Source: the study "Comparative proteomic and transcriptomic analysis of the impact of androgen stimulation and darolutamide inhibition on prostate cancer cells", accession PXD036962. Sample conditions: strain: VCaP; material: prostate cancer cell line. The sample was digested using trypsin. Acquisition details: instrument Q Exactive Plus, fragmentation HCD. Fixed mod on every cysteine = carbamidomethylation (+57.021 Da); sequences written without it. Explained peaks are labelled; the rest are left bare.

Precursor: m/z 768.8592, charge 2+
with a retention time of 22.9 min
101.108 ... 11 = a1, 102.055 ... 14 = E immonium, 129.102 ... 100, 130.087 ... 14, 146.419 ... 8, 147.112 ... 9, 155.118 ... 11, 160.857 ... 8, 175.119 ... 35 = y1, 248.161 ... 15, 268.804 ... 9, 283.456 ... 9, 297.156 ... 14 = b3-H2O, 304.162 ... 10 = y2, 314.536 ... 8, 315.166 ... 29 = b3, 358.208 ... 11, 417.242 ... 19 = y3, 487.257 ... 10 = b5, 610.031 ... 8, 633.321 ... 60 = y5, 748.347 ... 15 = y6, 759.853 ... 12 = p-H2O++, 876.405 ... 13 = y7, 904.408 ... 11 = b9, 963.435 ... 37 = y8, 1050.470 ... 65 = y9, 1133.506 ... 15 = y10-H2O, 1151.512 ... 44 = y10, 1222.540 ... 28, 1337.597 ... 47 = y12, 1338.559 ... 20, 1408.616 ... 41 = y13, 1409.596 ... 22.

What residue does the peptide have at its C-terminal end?
Arginine, i.e. R.

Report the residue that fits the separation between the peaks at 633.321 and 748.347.
The gap comes to 115.026. The residue that fits is aspartate (D), residue mass 115.027.

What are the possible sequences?
KADATSSQDSELER
Match confidence: firm, 99%
Lower-ranked matches: -

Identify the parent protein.
Protein phosphatase EYA3 (EYA3, Q99504), residues 291 to 304.